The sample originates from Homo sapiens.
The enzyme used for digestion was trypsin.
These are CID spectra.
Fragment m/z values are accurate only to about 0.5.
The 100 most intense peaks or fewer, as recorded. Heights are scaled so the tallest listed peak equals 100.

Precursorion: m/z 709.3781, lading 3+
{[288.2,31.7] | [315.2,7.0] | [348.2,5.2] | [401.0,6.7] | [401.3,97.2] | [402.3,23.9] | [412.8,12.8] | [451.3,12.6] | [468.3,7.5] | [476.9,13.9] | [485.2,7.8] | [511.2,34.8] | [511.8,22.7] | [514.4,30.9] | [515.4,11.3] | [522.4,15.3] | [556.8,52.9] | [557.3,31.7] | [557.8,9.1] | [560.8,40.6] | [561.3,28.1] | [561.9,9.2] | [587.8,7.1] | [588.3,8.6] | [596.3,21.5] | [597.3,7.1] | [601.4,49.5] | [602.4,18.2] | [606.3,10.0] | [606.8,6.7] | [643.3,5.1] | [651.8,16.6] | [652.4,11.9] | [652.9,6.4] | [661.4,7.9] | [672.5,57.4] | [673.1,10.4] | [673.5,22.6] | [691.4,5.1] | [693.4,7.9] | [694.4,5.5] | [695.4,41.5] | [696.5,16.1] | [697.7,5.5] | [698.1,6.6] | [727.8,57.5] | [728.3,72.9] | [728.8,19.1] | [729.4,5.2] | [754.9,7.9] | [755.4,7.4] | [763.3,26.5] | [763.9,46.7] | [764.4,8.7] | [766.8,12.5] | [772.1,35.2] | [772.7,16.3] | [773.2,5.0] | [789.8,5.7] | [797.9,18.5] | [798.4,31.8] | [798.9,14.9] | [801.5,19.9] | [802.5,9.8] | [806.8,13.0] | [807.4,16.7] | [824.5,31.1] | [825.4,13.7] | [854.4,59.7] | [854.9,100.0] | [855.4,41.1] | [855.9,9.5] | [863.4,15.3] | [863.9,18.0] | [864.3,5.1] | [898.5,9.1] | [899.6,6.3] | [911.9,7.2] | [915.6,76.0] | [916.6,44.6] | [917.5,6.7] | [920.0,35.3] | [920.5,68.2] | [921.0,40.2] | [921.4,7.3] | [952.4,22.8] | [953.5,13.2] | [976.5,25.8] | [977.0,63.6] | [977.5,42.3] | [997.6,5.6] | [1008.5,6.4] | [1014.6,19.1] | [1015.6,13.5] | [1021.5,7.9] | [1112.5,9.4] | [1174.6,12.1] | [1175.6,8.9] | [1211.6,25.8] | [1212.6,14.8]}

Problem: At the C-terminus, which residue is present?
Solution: Arginine (R)

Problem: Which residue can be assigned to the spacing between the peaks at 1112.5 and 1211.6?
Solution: Peak-to-peak difference 99.1; matches valine (V), residue mass 99.1.

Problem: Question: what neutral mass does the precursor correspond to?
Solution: 2125.112 Da, from (m/z − 1.00728) × 3.

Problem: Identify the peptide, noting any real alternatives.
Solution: [TMTpro]-YQVEQC[Carbamidomethyl]VNEASIIIR
ID confidence: 99%
Not ruled out: none

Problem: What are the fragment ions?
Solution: {"401.3": "y3+", "915.6": "y8+", "728.3": "b9++", "920.5": "b13++", "977.0": "b14++", "672.5": "y6+", "601.4": "y5+", "916.6": "y8+ 13C", "695.4": "b3+", "288.2": "y2+", "824.5": "b4+", "514.4": "y4+", "763.3": "b10++", "1211.6": "b7+", "402.3": "y3+ 13C", "952.4": "b5+", "596.3": "b2+", "801.5": "y7+", "1014.6": "y9+", "797.9": "b11-H2O++", "602.4": "y5+ 13C", "651.8": "y11++", "696.5": "b3+ 13C", "863.4": "b12++", "1212.6": "b7+ 13C", "825.4": "b4+ 13C", "1015.6": "y9+ 13C", "953.5": "b5+ 13C", "806.8": "b11++", "1174.6": "y10+", "515.4": "y4+ 13C", "606.3": "b7++", "802.5": "y7+ 13C", "1112.5": "b6+", "898.5": "y8-NH3+", "1175.6": "y10+ 13C", "468.3": "b1+", "587.8": "y10++", "899.6": "y8-NH3+ 13C", "997.6": "y9-NH3+"}

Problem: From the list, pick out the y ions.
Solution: y2, y3, y4, y5, y6, y7, y8, y9, y10 and y11.